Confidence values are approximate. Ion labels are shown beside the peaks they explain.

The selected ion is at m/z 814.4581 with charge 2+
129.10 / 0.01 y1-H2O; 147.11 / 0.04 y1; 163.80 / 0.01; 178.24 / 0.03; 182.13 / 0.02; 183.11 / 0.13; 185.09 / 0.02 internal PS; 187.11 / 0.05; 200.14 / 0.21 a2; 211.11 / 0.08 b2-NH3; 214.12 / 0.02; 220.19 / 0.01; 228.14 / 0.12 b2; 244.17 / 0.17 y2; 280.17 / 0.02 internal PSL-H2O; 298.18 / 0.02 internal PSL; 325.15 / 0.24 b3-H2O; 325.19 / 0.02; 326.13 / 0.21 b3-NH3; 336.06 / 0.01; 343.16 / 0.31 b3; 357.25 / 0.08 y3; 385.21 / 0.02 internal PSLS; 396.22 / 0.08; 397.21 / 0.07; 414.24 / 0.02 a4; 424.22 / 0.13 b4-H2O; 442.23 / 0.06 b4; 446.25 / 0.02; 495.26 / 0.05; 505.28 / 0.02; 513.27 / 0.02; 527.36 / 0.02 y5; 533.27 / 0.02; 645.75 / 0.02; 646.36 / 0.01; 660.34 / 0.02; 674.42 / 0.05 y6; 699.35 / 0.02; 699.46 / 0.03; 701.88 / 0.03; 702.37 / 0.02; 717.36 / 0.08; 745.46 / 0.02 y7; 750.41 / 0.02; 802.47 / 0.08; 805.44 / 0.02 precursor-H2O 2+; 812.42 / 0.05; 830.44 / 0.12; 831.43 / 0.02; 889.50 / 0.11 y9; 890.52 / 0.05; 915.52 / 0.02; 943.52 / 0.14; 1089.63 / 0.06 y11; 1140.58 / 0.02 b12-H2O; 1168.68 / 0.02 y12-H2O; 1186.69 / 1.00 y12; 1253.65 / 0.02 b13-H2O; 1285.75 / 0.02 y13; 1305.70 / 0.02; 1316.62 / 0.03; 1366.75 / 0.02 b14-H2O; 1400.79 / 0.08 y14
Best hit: QVDVPSLSGAFGILPK 99%
Cleavages seen: 11 of 15 | Protein's organism: Trichoplusia ni | Precursor neutral mass: 1626.902 Da

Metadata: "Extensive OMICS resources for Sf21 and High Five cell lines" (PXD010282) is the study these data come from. Species in the dataset: Spodoptera frugiperda and Trichoplusia ni. Proteins were cut into peptides with trypsin. Where isotope peaks gave a fragment's charge, it was converted to its singly charged m/z.